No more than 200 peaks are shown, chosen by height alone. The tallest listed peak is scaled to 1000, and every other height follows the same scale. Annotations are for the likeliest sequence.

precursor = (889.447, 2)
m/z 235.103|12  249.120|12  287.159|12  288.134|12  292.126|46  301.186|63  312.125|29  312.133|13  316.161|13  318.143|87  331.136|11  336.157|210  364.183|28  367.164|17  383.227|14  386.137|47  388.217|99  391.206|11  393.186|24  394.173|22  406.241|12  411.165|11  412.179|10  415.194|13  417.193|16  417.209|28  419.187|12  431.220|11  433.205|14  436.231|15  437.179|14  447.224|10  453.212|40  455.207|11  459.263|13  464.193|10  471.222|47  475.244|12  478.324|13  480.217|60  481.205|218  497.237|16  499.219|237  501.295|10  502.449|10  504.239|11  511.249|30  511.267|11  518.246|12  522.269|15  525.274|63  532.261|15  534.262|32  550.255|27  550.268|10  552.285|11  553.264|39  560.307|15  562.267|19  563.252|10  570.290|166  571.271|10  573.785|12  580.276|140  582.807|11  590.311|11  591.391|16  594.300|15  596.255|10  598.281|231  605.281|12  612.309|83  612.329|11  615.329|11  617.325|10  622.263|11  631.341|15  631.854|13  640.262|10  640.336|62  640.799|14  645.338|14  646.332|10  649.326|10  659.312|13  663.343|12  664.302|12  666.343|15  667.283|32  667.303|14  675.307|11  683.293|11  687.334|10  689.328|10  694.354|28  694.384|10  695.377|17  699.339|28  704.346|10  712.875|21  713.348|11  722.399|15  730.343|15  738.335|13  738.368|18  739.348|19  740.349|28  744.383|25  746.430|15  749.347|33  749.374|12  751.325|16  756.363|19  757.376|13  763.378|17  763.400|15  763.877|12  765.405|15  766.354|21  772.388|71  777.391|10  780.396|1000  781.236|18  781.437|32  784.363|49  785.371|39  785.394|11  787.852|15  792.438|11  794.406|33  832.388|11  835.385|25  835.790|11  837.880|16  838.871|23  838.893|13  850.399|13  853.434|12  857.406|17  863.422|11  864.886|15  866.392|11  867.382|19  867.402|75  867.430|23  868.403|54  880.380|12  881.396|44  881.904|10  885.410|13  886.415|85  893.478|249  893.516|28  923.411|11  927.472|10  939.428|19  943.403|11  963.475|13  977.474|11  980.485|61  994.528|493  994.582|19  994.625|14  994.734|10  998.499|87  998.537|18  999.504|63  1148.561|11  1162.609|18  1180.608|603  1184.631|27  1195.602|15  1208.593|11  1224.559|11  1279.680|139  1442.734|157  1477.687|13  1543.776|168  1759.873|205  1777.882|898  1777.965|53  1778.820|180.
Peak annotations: 301.19 is y3, 388.22 is y4, 525.27 is y5, 612.31 is y6, 780.40 is y8, 893.48 is y9, 994.53 is y10, 1180.61 is y11, 1279.68 is y12, 640.34 is y12++, 1442.73 is y13, 1543.78 is y14, 772.39 is y14++, 235.10 is b2, 336.16 is b3, 499.22 is b4, 598.28 is b5, 784.36 is b6, 885.41 is b7, 998.50 is b8, 1477.69 is b13, 739.35 is b13++, 594.30 is y6-H2O, 763.38 is y8-NH3, 1162.61 is y11-H2O, 631.34 is y12-H2O++, 712.88 is y13-H2O++, 713.35 is y13-NH3++, 763.40 is y14-H2O++, 318.14 is b3-H2O, 481.21 is b4-H2O, 580.28 is b5-H2O, 766.35 is b6-H2O, 867.40 is b7-H2O, 980.49 is b8-H2O, 1148.56 is b10-H2O, 730.34 is b13-H2O++, 471.22 is a4, 570.29 is a5, 756.36 is a6, 1777.88 is precursor, 249.12 is FT internal, 288.13 is WT internal, 364.18 is TYV internal, 383.23 is TLPA internal, 393.19 is PASH internal, 480.22 is PASHS internal, 511.25 is FTYV internal, 785.37 is b6 isotope, 868.40 is b7-H2O isotope, 999.50 is b8 isotope
ID: SFTYVWTLPASHSPGK
Conf.: firm, 99%
Molecular formula: C84H120N20O23; Monoisotopic mass: 1776.8835 Da; Matched intensity: 71%; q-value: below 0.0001; From protein: ferroxidase (cp, A0A6P6J1W4); Position in protein: 157-172; Measured neutral mass: 1776.879 Da

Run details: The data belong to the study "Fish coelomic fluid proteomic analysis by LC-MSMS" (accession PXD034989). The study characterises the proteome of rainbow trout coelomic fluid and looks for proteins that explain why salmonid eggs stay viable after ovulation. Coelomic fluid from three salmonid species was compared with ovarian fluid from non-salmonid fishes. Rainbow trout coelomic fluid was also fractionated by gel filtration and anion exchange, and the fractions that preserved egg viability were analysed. Proteolysis was carried out with trypsin. Note that the instrument was timsTOF Pro.